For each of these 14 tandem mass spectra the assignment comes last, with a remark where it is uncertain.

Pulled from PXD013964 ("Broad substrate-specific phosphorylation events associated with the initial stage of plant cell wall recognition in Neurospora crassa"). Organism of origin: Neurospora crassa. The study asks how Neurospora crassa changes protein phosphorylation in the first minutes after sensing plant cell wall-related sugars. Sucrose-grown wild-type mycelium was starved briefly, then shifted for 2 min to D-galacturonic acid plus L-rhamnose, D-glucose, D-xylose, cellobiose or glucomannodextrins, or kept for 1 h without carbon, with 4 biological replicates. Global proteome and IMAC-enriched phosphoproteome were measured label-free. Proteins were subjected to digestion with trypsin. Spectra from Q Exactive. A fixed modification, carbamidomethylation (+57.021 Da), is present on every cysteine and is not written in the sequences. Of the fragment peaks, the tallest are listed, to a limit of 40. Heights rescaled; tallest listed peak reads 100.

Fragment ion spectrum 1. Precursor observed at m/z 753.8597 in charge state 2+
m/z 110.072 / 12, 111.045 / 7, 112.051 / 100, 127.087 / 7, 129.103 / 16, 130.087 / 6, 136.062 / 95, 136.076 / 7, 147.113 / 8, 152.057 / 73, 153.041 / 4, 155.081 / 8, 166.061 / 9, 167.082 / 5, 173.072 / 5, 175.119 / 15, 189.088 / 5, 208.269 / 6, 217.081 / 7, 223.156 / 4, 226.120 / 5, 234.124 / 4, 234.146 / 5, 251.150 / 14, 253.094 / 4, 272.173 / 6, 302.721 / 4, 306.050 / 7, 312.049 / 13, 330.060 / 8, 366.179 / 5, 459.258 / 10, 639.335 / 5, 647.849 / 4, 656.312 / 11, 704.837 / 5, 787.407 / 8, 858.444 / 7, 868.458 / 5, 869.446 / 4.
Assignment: IHDS[+79.9663]ITVTTPQSK 40% or IHDSITVTT[+79.9663]PQSK 25% or IHDSIT[+79.9663]VTTPQSK 10% or IHDSITVT[+79.9663]TPQSK 10%
These differ only in where the modification sits.
Protein: Hst3p (nst-4, Q7S386)
Peak assignments for the first candidate:
147.113 → y1
234.146 → y2
459.258 → y4
251.150 → b2
366.179 → b3
129.103 → y1-H2O
130.087 → y1-NH3
223.156 → a2
110.072 → imm H

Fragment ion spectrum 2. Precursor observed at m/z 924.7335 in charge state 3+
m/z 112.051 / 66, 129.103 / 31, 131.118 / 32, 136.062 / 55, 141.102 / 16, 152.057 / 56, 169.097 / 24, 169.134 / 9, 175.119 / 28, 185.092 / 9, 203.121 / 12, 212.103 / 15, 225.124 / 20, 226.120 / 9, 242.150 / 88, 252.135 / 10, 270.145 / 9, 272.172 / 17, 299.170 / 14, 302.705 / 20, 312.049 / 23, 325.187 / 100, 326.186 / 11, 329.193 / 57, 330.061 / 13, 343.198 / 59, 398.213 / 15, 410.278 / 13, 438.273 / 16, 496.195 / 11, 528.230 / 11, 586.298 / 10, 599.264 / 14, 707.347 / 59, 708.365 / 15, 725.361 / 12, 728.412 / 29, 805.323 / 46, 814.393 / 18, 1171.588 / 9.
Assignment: LQTIPATEEASKPSGM[+15.9949]ET[+79.9663]PPDS[+79.9663]PGR 70% or LQTIPATEEAS[+79.9663]KPSGM[+15.9949]ETPPDS[+79.9663]PGR 10% or LQTIPATEEASKPS[+79.9663]GM[+15.9949]ETPPDS[+79.9663]PGR 5% or another sequence or form 15%
These differ only in where the modification sits.
Protein: ubiquitinyl hydrolase 1 (NCU00480, Q7RWU7)
Peak assignments for the first candidate:
175.119 → y1
329.193 → y3
496.195 → y4
805.323 → y7
242.150 → b2
343.198 → b3
398.213 → y4-H3PO4
707.347 → y7-H3PO4
225.124 → b2-NH3
325.187 → b3-H2O
438.273 → b4-H2O
141.102 → int PA-CO
169.097 → int PA
185.092 → int PS
252.135 → int PAT-H2O
270.145 → int PAT
528.230 → int PATEE
599.264 → int PATEEA

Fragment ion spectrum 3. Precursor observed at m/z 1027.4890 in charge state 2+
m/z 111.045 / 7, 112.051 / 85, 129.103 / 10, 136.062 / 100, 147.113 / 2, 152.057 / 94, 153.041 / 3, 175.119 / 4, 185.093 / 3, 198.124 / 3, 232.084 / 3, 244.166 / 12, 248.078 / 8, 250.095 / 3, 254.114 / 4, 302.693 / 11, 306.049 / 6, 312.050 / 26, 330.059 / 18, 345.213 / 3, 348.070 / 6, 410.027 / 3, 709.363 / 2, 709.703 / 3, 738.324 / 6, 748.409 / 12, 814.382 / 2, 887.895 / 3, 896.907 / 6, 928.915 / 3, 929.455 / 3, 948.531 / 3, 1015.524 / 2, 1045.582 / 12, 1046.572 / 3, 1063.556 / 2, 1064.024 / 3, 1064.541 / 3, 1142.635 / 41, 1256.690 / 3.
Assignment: S[+79.9663]SSKEQANPPPPPAAATAPR 80% or another sequence or form 20%
Peak assignments:
175.119 → y1
948.531 → y10
1045.582 → y11
1142.635 → y12
1256.690 → y13
814.382 → b8-H3PO4

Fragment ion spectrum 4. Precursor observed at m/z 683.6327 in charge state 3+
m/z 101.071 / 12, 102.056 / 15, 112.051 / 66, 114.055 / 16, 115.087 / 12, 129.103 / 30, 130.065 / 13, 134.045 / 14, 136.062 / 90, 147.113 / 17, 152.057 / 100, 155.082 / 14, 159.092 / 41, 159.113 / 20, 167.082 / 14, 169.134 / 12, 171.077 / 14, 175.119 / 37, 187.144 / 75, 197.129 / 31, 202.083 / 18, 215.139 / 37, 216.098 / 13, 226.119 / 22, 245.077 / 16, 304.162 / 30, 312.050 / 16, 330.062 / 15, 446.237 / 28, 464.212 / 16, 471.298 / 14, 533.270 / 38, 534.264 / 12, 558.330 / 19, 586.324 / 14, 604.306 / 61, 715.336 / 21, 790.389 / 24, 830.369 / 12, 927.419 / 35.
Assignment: [+42.0106]-AGSS[+79.9663]PARPNGNQWASPSSR 70% or [+42.0106]-AGS[+79.9663]SPARPNGNQWASPSSR 15%
These differ only in where the modification sits.
Protein: mRNA export factor GLE1 (gle-1, Q1K841)
Peak assignments for the first candidate:
175.119 → y1
446.237 → y4
533.270 → y5
604.306 → y6
790.389 → y7
114.055 → b1
171.077 → b2
101.071 → imm Q
159.092 → imm W

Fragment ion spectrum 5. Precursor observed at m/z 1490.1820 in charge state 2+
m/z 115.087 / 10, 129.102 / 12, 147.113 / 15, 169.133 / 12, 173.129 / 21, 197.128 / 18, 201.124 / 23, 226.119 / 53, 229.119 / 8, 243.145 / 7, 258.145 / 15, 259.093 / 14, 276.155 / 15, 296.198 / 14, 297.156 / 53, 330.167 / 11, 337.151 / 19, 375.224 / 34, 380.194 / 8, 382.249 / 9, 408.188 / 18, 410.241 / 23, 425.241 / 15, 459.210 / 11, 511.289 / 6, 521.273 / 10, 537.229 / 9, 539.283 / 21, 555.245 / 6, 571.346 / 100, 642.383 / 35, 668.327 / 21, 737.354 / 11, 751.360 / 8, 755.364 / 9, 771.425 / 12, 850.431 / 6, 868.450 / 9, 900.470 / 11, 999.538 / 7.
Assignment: TVEEPQALEETAAVETS[+79.9663]DVEEAPVVEK 55% or TVEEPQALEETAAVET[+79.9663]SDVEEAPVVEK 35%
These differ only in where the modification sits.
Protein: Uncharacterized protein (NCU01283, V5IMD1)
Peak assignments for the first candidate:
147.113 → y1
276.155 → y2
375.224 → y3
571.346 → y5
642.383 → y6
771.425 → y7
900.470 → y8
999.538 → y9
201.124 → b2
330.167 → b3
459.210 → b4
755.364 → b7
868.450 → b8
129.102 → y1-H2O
258.145 → y2-H2O
737.354 → b7-H2O
850.431 → b8-H2O
173.129 → a2
169.133 → int PV-CO
197.128 → int PV
226.119 → int PQ
229.119 → int VE
259.093 → int EE
296.198 → int PVV
297.156 → int PQA
410.241 → int PQAL
425.241 → int PVVE
539.283 → int PQALE
668.327 → int PQALEE

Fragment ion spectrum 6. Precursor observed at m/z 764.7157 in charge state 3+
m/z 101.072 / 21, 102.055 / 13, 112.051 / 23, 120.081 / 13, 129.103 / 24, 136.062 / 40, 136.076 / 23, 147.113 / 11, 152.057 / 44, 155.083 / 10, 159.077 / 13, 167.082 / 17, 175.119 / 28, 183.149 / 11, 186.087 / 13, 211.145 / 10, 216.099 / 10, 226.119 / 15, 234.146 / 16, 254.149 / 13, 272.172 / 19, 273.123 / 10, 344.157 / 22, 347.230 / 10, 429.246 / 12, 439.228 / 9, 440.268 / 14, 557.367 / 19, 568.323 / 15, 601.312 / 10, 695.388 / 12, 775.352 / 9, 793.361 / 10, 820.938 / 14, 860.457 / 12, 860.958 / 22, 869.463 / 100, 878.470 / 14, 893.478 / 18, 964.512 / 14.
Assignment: ASQGLPPGSRGS[+79.9663]QAGPPVPQAPR 55% or ASQGLPPGS[+79.9663]RGSQAGPPVPQAPR 35%
These differ only in where the modification sits.
Protein: Peroxin 8 (pex8, Q7RY73)
Peak assignments for the first candidate:
175.119 → y1
272.172 → y2
568.323 → y5
159.077 → b2
344.157 → b4
820.938 → y17-H3PO4^2
869.463 → y18-H3PO4^2
439.228 → b5-H2O
226.119 → int AGP
101.072 → imm Q

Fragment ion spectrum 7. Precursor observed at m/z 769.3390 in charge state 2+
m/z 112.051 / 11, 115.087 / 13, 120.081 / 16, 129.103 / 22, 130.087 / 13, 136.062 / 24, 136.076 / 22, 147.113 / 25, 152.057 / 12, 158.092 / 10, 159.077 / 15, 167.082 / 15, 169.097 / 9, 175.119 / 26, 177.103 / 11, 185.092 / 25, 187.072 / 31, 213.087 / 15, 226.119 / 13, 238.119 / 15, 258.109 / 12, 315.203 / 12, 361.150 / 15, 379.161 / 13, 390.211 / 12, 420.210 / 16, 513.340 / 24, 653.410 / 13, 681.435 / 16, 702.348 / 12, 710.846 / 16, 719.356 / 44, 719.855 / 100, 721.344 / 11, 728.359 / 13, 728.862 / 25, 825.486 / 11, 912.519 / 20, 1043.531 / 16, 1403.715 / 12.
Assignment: DPTT[+79.9663]PDQGLLSGEK 80% or DPT[+79.9663]TPDQGLLSGEK 10%
These differ only in where the modification sits.
Protein: Zn(2)-C6 fungal-type domain-containing protein (NCU09214, Q7S3A2)
Peak assignments for the first candidate:
147.113 → y1
420.210 → y4
1043.531 → y10
213.087 → b2
129.103 → y1-H2O
130.087 → y1-NH3
185.092 → a2

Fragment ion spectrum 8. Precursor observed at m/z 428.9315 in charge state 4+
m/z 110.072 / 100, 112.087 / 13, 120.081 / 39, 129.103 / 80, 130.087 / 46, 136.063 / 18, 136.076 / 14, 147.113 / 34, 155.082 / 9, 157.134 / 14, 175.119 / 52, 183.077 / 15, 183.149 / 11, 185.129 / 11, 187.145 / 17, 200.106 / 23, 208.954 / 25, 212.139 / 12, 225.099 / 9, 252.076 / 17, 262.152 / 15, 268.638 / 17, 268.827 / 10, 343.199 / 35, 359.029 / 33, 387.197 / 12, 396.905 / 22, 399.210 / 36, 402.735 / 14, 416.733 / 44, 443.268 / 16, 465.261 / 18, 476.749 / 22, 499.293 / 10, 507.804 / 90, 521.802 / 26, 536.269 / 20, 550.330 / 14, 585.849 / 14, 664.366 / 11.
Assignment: TGS[+79.9663]LSHHS[+79.9663]PLHHSR 40% or TGSLS[+79.9663]HHS[+79.9663]PLHHSR 25% or T[+79.9663]GSLSHHS[+79.9663]PLHHSR 20% or another sequence or form 15%
These differ only in where the modification sits.
Protein: PHD transcription factor (NCU01238, Q1K818)
Peak assignments for the first candidate:
175.119 → y1
262.152 → y2
399.210 → y3
200.106 → y3^2
536.269 → y4
268.638 → y4^2
476.749 → y8-H3PO4^2
110.072 → imm H
112.087 → imm R-NH3

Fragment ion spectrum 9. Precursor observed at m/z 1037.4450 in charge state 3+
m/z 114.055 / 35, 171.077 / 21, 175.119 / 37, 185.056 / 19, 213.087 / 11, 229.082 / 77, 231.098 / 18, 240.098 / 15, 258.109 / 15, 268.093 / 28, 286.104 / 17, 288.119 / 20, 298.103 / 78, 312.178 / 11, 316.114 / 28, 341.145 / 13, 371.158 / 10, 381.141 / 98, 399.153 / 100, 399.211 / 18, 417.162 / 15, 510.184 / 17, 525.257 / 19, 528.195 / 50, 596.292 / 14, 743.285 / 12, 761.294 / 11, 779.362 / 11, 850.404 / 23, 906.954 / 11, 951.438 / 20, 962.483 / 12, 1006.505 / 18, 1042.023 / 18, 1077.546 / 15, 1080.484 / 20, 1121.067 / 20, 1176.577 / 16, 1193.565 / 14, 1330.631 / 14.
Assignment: [+42.0106]-ADSTEQSAAAQLLQQHLET[+79.9663]ASNAGS[+79.9663]SHR 45% or [+42.0106]-ADSTEQSAAAQLLQQHLETAS[+79.9663]NAGS[+79.9663]SHR 30% or [+42.0106]-ADSTEQSAAAQLLQQHLET[+79.9663]ASNAGSS[+79.9663]HR 5% or another sequence or form 20%
These differ only in where the modification sits.
Protein: RNA binding effector protein Scp160 (NCU03897, V5IM50)
Peak assignments for the first candidate:
175.119 → y1
312.178 → y2
399.211 → y3
114.055 → b1
229.082 → b2
316.114 → b3
417.162 → b4
761.294 → b7
525.257 → y5-H3PO4
596.292 → y6-H3PO4
298.103 → b3-H2O
399.153 → b4-H2O
528.195 → b5-H2O
743.285 → b7-H2O
288.119 → a3
213.087 → int TE-H2O
231.098 → int TE
240.098 → int EQ-H2O
258.109 → int EQ

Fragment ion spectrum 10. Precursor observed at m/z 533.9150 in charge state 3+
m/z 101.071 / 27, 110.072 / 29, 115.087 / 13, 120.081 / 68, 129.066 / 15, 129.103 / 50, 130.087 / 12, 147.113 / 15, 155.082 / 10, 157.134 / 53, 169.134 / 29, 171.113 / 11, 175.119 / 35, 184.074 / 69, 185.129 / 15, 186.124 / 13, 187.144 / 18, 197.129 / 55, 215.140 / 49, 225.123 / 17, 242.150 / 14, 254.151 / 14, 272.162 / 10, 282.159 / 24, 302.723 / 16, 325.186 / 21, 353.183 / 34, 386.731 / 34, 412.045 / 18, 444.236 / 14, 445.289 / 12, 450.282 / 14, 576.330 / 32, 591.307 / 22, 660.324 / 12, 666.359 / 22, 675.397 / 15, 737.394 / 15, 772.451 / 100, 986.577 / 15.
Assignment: RAFS[+79.9663]FSSASEFRK 70% or RAFSFSS[+79.9663]ASEFRK 15% or RAFSFS[+79.9663]SASEFRK 10%
These differ only in where the modification sits.
Protein: Protein BNI4 (NCU00064, Q7RX86)
Peak assignments for the first candidate:
147.113 → y1
450.282 → y3
666.359 → y5
737.394 → y6
129.103 → y1-H2O
130.087 → y1-NH3
444.236 → b4-H3PO4
591.307 → b5-H3PO4
120.081 → imm F

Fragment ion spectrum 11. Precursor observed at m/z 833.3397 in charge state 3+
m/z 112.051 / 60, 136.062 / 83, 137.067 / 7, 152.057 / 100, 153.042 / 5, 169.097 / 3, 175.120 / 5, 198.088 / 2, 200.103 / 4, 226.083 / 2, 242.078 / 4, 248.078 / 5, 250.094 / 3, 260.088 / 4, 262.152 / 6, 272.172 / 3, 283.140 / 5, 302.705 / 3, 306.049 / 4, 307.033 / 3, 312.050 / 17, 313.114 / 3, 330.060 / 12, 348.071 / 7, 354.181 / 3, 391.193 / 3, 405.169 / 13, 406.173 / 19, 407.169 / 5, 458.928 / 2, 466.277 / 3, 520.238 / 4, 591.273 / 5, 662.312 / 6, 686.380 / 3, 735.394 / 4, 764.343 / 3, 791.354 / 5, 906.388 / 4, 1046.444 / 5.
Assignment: DGSAQAGASQPANAQS[+79.9663]ADEAAEESR 90%
Mods: phosphorylation on S16
Theoretical neutral mass: 2496.9990 Da
Cleavages seen: 9 of 24
Protein: JmjC domain-containing protein (dmm-1, Q1K4Y2)
Order not fixed by the main ion series: D1-S3, A4-A17
Peak assignments:
175.120 → y1
262.152 → y2
391.193 → y3
520.238 → y4
591.273 → y5
662.312 → y6
791.354 → y7
906.388 → y8
260.088 → b3
1046.444 → y10-H3PO4
764.343 → y15-H3PO4^2
242.078 → b3-H2O
313.114 → b4-H2O

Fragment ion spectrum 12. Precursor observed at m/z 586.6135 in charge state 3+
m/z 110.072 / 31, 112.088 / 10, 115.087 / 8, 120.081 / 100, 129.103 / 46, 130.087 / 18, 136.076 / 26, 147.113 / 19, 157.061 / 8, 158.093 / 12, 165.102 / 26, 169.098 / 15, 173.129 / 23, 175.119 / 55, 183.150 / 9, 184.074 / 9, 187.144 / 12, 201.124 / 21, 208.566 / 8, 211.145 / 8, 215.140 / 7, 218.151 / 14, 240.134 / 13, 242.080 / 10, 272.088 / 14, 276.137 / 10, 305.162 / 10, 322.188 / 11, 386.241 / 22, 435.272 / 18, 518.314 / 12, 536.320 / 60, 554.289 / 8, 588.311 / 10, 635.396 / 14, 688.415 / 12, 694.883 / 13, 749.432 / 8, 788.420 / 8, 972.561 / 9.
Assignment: SDS[+79.9663]PRKEENVTLFR 80% or S[+79.9663]DSPRKEENVTLFR 15%
These differ only in where the modification sits.
Protein: PX domain-containing protein (NCU11324, V5IR65)
Peak assignments for the first candidate:
175.119 → y1
322.188 → y2
435.272 → y3
536.320 → y4
749.432 → y6
694.883 → y11^2
158.093 → y1-NH3
305.162 → y2-NH3
518.314 → y4-H2O
272.088 → b3-H3PO4
173.129 → int VT-CO
187.144 → int TL-CO
201.124 → int VT
215.140 → int TL
112.088 → imm R-NH3
120.081 → imm F

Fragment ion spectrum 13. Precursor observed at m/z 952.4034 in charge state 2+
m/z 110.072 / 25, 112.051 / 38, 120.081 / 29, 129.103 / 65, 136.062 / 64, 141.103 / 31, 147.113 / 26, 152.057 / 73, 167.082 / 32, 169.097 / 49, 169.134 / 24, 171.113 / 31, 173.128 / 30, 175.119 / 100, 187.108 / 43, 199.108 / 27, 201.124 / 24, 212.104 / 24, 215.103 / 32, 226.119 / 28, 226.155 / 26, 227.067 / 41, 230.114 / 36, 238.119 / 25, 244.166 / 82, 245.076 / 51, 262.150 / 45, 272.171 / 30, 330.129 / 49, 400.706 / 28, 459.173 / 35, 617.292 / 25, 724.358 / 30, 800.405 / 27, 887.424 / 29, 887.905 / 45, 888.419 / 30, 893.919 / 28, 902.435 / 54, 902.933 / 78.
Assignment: TPM[+15.9949]DS[+79.9663]DTEADLTDIKR 20% or TPM[+15.9949]DSDT[+79.9663]EADLTDIKR 15% or TPM[+15.9949]DSDTEADLT[+79.9663]DIKR 15% or T[+79.9663]PM[+15.9949]DSDTEADLTDIKR 5% or another sequence or form 45%
These differ only in where the modification sits.
Peak assignments for the first candidate:
175.119 → y1
199.108 → b2
171.113 → a2

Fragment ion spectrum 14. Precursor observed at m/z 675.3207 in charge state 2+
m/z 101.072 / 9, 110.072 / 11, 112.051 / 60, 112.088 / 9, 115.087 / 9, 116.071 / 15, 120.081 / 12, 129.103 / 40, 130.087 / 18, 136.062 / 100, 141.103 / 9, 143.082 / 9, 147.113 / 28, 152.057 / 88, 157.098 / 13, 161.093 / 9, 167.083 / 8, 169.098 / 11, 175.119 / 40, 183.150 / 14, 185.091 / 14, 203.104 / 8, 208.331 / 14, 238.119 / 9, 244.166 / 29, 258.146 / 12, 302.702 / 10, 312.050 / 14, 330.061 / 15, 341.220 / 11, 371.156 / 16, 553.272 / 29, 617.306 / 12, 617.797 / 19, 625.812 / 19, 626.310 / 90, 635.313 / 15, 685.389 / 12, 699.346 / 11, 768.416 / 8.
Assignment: LPGTDT[+79.9663]PVDVQK 75% or LPGT[+79.9663]DTPVDVQK 15%
These differ only in where the modification sits.
Protein: Proteasome activator subunit 4 (NCU05620, V5IN29)
Peak assignments for the first candidate:
147.113 → y1
685.389 → y6
129.103 → y1-H2O
130.087 → y1-NH3
258.146 → y2-NH3
768.416 → y7-H3PO4
183.150 → a2
101.072 → imm Q